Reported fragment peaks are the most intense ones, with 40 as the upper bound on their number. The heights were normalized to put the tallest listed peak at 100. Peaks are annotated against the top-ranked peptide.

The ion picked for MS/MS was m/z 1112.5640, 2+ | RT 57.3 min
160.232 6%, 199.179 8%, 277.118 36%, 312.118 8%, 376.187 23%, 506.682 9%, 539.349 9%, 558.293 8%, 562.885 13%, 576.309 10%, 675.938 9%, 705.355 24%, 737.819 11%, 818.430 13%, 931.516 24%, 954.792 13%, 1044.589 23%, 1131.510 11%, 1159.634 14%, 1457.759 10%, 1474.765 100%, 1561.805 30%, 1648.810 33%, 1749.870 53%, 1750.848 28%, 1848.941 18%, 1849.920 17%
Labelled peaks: {"b2": 277.118, "b3": 376.187, "b5-H2O": 558.293, "b5": 576.309, "y6": 705.355, "y7": 818.430, "y8": 931.516, "y9": 1044.589, "y10": 1159.634, "y13-NH3": 1457.759, "y13": 1474.765, "y14": 1561.805, "y15": 1648.810, "y16": 1749.870, "y17": 1848.941}
Plausible peptides:
#1 EFVVTSSPSMDILISSNLER (prob. 0.99)
Calculated monoisotopic mass: 2223.1093 Da
Source protein: Threonine synthase (thrC, B0MBY8)
Species: Anaerostipes caccae
Precursor neutral mass: 2223.113 Da

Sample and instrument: Species in the dataset: Anaerostipes caccae and Pseudoramibacter alactolyticus. Sample details: material: cells; time: mid-exponential phase. The protease used was trypsin. Fragment spectra were generated by HCD and measured on Q Exactive.